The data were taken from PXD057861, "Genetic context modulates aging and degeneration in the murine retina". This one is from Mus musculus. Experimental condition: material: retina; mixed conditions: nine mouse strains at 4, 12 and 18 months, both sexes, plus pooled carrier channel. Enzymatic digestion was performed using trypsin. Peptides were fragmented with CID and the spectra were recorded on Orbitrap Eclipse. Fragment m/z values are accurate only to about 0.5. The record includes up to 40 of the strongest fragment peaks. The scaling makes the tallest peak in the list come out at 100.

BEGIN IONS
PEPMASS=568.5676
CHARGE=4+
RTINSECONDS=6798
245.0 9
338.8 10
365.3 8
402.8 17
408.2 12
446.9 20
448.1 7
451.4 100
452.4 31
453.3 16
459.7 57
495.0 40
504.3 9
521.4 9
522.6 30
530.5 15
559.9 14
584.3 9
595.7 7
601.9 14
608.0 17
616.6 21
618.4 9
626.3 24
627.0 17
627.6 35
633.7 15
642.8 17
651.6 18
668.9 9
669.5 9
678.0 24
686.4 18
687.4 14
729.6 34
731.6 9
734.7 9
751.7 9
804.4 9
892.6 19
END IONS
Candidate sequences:
#1 [TMTpro]-NQEQLAAELAEFTAK[TMTpro] (prob. 90%)
Theoretical neutral mass: 2270.2404 Da
Precursor error: +0.4 ppm
Explained intensity: 39%
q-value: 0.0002
Observed mass: 2270.241 Da
Peak annotations: [(451.4, "y1"), (452.4, "y1 13C"), (495.0, "b6^2+"), (504.3, "y2-H2O"), (521.4, "b7-H2O^2+"), (522.6, "y2"), (530.5, "b7^2+"), (651.6, "b9^2+"), (678.0, "y10^2+ or b10-H2O^2+"), (734.7, "y11^2+"), (751.7, "b11^2+"), (804.4, "b4")]